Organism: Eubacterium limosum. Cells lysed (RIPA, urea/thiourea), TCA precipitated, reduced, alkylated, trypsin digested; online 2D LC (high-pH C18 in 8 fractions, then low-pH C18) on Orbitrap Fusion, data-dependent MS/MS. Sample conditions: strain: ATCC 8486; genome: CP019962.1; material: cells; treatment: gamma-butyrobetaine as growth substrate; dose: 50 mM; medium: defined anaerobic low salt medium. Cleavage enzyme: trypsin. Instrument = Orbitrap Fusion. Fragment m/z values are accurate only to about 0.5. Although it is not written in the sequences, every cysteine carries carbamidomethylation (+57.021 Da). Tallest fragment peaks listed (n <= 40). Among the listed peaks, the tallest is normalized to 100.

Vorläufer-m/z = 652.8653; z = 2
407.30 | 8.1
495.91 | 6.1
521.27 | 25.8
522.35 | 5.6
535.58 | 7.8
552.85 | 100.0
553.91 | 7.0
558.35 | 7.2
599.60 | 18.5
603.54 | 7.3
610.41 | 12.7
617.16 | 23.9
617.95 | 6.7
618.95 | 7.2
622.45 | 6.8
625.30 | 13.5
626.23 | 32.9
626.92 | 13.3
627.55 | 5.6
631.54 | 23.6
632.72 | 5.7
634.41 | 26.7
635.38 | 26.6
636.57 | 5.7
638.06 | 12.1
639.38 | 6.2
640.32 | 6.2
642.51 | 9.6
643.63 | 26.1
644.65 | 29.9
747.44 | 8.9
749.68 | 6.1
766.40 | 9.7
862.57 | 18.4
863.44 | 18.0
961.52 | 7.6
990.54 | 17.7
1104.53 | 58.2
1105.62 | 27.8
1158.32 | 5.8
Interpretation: TVNQDIINFLK - 0.99
Elemental formula: C59H97N15O18
Calculated mass: 1303.7136 Da
Intensity explained: 48%
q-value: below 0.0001
Protein: Trimethylamine methyltransferase family protein (B2M23_02970, A0AAC9QRS6)
Protein positions: 107-117
Species: Eubacterium limosum
Observed mass: 1303.716 Da
Order taken from the database: T1-V2, F9-K11
Explained peaks: 552.85 is y9++, 1104.53 is y9, 1105.62 is y9 isotope, 634.41 is y5, 521.27 is y4, 862.57 is y7, 990.54 is y8, 766.40 is b7-H2O, 747.44 is y6, 407.30 is y3, 558.35 is b5, 495.91 is y8++, 522.35 is y4 isotope